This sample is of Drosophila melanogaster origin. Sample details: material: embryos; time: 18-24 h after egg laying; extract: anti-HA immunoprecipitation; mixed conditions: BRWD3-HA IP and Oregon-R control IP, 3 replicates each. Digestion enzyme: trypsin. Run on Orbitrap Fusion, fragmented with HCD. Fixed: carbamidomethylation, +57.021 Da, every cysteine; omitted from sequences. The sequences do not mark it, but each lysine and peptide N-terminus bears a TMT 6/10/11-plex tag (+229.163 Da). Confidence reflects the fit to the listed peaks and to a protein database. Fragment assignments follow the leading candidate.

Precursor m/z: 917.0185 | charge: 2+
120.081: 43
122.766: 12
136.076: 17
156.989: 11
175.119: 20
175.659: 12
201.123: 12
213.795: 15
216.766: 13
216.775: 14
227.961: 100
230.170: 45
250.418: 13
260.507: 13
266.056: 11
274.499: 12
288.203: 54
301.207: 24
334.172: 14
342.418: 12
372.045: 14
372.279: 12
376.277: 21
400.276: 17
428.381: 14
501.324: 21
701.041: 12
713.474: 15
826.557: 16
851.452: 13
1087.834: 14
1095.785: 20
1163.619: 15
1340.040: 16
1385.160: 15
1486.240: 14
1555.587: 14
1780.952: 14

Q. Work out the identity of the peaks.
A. {"175.12": "y1 +R", "288.20": "y2 +I", "301.21": "b1 +A", "400.28": "b2 +V", "501.32": "b3 +T", "713.47": "b5 +IV", "826.56": "b6 +I", "372.28": "a2", "120.08": "imm(F)", "230.17": "cleaved tag"}

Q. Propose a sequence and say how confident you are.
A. AVTIVIDNVFEDIR
Confidence in the match: 99%
Other possibilities: none

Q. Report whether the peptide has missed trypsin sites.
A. No missed sites.

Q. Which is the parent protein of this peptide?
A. RE04053p (Upf2, Q9W3L1), residues 784 to 797.